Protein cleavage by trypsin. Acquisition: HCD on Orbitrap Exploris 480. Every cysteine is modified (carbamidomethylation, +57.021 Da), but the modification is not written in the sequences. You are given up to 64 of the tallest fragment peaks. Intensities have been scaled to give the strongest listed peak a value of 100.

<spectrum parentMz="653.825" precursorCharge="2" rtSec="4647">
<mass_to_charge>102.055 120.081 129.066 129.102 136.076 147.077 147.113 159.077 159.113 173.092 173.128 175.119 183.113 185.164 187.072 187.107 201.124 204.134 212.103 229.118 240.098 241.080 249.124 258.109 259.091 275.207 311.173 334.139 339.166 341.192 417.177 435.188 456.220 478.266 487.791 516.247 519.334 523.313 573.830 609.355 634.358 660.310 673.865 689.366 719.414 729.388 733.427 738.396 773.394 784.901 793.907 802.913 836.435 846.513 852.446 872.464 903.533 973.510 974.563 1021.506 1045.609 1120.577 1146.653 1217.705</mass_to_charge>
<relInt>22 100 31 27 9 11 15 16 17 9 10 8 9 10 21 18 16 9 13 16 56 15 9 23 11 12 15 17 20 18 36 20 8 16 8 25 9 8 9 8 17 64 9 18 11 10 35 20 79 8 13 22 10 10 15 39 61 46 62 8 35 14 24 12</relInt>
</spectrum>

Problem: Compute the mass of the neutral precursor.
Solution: 1305.635 Da, from (m/z − 1.00728) × 2.

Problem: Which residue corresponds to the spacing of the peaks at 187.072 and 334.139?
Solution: The gap comes to 147.067. The residue that fits is phenylalanine (F), residue mass 147.068.

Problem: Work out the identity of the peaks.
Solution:
- y1 +K, 147.113
- y2 +G, 204.134
- y3 +H, 341.192
- y4 +D, 456.220
- y6 +GF, 660.310
- y7 +L, 773.394
- y8 +V, 872.464
- y9 +T, 973.510
- y10 +F, 1120.577
- b2 +DA, 187.072
- b3 +F, 334.139
- b4 +T, 435.188
- y1-H2O, 129.102
- y2-NH3, 187.107
- b4-H2O, 417.177
- b5-H2O, 516.247
- a2, 159.077
- F immonium, 120.081

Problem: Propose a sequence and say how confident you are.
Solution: DAFTVLGFDHGK
Estimated confidence: confident
Further peaks fit a co-eluting peptide: EQVEEEATAAGIVDMIKK (3+), giving b2 258.109, y2 275.207, y4 519.334, y5 634.358, y6 733.427, y7 846.513, y8 903.533, y9 974.563, y10 1045.609, y11 1146.653